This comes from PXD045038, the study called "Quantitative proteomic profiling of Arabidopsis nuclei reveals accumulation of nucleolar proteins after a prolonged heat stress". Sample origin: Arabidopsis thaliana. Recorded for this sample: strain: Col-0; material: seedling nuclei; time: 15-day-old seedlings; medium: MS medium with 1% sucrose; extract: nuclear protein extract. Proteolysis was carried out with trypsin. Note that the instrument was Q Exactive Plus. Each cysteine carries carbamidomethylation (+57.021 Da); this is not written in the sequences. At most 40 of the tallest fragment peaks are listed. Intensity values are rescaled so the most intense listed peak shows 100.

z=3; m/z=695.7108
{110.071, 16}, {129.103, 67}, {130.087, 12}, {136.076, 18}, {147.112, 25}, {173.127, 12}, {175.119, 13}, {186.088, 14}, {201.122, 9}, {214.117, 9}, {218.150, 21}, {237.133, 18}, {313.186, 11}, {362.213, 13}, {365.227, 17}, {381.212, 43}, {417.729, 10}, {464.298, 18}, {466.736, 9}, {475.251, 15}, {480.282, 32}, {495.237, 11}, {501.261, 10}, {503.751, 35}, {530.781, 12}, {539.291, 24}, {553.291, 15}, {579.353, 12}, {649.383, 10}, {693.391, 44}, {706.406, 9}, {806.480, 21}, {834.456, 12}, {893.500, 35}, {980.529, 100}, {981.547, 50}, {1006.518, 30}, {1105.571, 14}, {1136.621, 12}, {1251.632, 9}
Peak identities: y1 (147.11), y2 (218.15), y3 (381.21), y4 (480.28), y5 (579.35), y6 (693.39), y7 (806.48), y8 (893.50), y9 (980.53), y11 (1136.62), b3 (365.23), b4 (464.30), b6 (649.38), b7 (706.41), b8 (834.46), b8 2+ (417.73), b9 2+ (475.25), b10 (1006.52), b10 2+ (503.75), b11 (1105.57), b11 2+ (553.29), y1-H2O (129.10), y1-NH3 (130.09), y2-NH3 (201.12), b9-NH3 2+ (466.74), b10-NH3 2+ (495.24), internal-GQ (186.09), internal-NV (214.12), internal-VH (237.13), internal-NVV (313.19), Imm-H (110.07), Imm-Y (136.08)
Best match: KVHVGQGQDGVSSINVVYAK
Reliability: 99%
Other candidates: -
Theoretical neutral mass: 2084.1015 Da